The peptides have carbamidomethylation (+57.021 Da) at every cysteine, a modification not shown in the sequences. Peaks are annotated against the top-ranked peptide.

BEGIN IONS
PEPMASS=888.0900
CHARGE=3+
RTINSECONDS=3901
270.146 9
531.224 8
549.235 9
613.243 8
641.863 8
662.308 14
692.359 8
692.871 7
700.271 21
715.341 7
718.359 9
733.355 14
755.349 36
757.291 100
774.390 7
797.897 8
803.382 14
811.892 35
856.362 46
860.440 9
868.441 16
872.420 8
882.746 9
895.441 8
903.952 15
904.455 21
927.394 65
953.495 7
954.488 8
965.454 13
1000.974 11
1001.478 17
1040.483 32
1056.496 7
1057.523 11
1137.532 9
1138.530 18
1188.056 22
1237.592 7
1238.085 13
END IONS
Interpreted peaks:
| m/z | ion |
|---|---|
| 613.243 | y4+ |
| 700.271 | y5+ +S |
| 757.291 | y6+ +G |
| 856.362 | y7+ +V |
| 927.394 | y8+ +A |
| 1040.483 | y9+ +L |
| 872.420 | y15++ |
| 965.454 | y16++ +W |
| 1000.974 | y17++ +A |
| 1057.523 | y18++ +L |
| 1137.532 | y19++ +C |
| 1188.056 | y20++ +T |
| 1237.592 | y21++ +V |
| 549.235 | b5+ |
| 733.355 | b7+ +LA |
| 1056.496 | b9+ +WH |
| 755.349 | b13++ |
| 811.892 | b14++ +L |
| 868.441 | b15++ +L |
| 903.952 | b16++ +A |
| 953.495 | b17++ +V |
| 270.146 | b3-H2O+ |
| 531.224 | b5-H2O+ |
| 715.341 | b7-H2O+ |
| 803.382 | b14-NH3++ |
| 895.441 | b16-NH3++ |
| 904.455 | b16++ isotope |
| 1001.478 | y17++ isotope |
| 1238.085 | y21++ isotope |
Proposed sequence: STVTCLAWHPNNQLLAVGSCDYR
Confidence in the match: confident
Modified residues: only the fixed ones; Molecular formula: C114H176N34O36S2; Theoretical neutral mass: 2661.2428 Da; Explained intensity: 85%; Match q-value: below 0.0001; Observed mass: 2661.248 Da

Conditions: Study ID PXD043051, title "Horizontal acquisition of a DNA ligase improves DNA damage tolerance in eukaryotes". In terms of species, the sample is from Adineta vaga. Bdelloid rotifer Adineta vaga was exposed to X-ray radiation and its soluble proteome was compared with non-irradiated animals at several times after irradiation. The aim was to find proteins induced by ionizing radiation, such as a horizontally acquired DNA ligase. Sample details: material: whole animal soluble protein extract. Protease used: trypsin. Analysis was carried out on timsTOF Pro.